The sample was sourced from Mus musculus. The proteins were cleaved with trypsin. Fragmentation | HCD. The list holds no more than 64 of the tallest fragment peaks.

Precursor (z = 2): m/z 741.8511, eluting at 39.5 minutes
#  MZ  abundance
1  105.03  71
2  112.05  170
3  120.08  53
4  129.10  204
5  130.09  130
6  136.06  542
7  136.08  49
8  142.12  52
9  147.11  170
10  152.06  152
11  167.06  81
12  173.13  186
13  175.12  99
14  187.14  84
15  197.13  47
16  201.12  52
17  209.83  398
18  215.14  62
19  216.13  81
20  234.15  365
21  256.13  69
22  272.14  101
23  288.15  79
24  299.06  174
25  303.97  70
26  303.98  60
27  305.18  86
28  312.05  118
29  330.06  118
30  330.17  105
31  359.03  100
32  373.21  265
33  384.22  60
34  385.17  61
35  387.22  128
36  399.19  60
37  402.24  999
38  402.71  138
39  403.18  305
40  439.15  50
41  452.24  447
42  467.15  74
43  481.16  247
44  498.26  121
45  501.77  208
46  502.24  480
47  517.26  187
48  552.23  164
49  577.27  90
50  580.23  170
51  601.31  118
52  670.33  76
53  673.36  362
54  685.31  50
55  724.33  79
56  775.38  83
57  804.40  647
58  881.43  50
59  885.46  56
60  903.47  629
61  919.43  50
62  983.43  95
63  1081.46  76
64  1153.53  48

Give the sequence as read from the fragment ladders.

Precursor m/z 741.8511, charge 2+, neutral mass 1481.688 Da.

We read the y series from the C-terminus, starting from water plus a proton (19.018):
y1 147.11: +128.09 = K
y2 234.15: +87.04 = S
y3 305.18: +71.03 = A
y4 402.24: +97.06 = P
y5 517.26: +115.02 = D
y6 673.36: +156.10 = R
y7 804.40: +131.04 = M
y8 903.47: +99.07 = V
y ion 1153.53: +250.06 = a gap, left open
From the last y ion up to MH+: 329.16 = a gap, left open

With a proton (1.007) as the starting point, the b ladder from the N-terminus reads:
b2 215.14: +214.13 = perhaps L/I + T (order unknown)
b3 330.17: +115.03 = D
b4 481.16: +150.99 = C(+47.98)
b5 580.23: +99.07 = V
b ion 1081.46: +501.23 = a gap, left open

Reading, N- to C-terminus: {214.13}DC(triox)VVMRDPASK (unresolved stretches are given as masses).

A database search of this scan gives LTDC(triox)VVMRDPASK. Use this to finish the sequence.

214.13 = LT (calculated 214.132)
Peptide mass: 1481.685 Da (calculated).

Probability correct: 90%
Marked peaks:
* 147.11 = y1
* 234.15 = y2
* 305.18 = y3
* 402.24 = y4
* 517.26 = y5
* 673.36 = y6
* 804.40 = y7
* 402.71 = y7++
* 903.47 = y8
* 452.24 = y8++
* 501.77 = y9++
* 1153.53 = y10
* 577.27 = y10++
* 685.31 = y12++
* 215.14 = b2
* 330.17 = b3
* 481.16 = b4
* 580.23 = b5
* 1081.46 = b9
* 129.10 = y1-H2O
* 130.09 = y1-NH3
* 216.13 = y2-H2O
* 384.22 = y4-H2O
* 885.46 = y8-H2O
* 197.13 = b2-H2O
* 187.14 = a2
* 552.23 = a5
* 256.13 = int(PAS)
* 272.14 = int(RD)
* 288.15 = int(MR)
* 387.22 = int(VMR)
* 403.18 = int(MRD)
* 467.15 = int(TDC(triox)V)
* 502.24 = int(VMRD)